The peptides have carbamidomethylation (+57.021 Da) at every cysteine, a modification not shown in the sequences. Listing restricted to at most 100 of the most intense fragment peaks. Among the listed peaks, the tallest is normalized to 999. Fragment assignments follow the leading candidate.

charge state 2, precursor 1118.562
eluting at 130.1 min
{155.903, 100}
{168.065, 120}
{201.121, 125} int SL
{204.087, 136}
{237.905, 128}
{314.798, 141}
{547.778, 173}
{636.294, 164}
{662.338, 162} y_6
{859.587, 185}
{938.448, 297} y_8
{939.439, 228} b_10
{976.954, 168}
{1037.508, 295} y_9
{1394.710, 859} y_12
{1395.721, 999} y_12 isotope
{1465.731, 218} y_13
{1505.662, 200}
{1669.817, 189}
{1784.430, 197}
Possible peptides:
1. VSLENGGNAPFIVFETADIDK	0.90
Elemental formula: C100H154N24O34; Monoisotopic mass: 2235.1059 Da; Backbone bonds with an ion: 6 of 20; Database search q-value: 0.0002; Protein match: Succinate-semialdehyde dehydrogenase (MEDL_68532, A0A8S3VKT0); Measured neutral mass: 2235.109 Da

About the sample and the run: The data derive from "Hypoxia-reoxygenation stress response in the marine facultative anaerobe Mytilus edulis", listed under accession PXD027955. The sample was prepared from Mytilus edulis. Sample conditions: material: digestive gland mitochondria; extract: phosphoprotein enrichment; treatment: normoxic control. Digestion protease: trypsin. MS/MS acquired on Q Exactive.